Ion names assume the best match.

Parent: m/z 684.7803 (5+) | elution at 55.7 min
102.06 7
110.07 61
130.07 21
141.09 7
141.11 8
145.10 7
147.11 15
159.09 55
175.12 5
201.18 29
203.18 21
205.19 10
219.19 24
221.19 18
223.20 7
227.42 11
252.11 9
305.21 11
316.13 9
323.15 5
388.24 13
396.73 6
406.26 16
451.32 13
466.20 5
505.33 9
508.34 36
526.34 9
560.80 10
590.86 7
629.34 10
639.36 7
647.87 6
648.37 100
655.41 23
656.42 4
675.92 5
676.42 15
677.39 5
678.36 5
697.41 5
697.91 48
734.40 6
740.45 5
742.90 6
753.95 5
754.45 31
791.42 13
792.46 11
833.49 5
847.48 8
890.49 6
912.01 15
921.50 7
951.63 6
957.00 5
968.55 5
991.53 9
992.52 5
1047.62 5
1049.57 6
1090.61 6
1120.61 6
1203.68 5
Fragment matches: 451.32 = y1, 508.34 = y2, 655.41 = y3, 792.46 = y4, 396.73 = y4^2, 921.50 = y5, 1049.57 = y6, 1120.61 = y7, 560.80 = y7^2, 629.34 = y8^2, 742.90 = y10^2, 957.00 = y13^2, 406.26 = b1, 505.33 = b2, 526.34 = b5^2, 590.86 = b6^2, 648.37 = b7^2, 697.91 = b8^2, 754.45 = b9^2, 847.48 = b10^2, 912.01 = b11^2, 968.55 = b12^2, 639.36 = b7-H2O^2, 252.11 = NH internal, 316.13 = WE internal, 323.15 = NHA internal, 466.20 = HAQE internal, 734.40 = GK[iTRAQ8plex]ED internal, 102.06 = imm E, 110.07 = imm H, 159.09 = imm W, 305.21 = whole tag
Putative peptide: [iTRAQ8plex]-TVGGK[iTRAQ8plex]EDVIWELLNHAQEHFGK[iTRAQ8plex]
Reliability: confident
Other possibilities: -
Calculated monoisotopic mass: 3418.8766 Da
Precursor mass error: -3.3 ppm
Intensity explained: 64%
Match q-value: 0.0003

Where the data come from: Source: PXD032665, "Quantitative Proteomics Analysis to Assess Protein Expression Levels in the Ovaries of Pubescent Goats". The biological material was derived from Capra hircus. Experimental condition: strain: Anhui white goat; material: ovary; itraq mix: prepubertal and pubertal ovaries. Peptides were generated by digestion with trypsin. For these measurements the instrument was Q Exactive HF.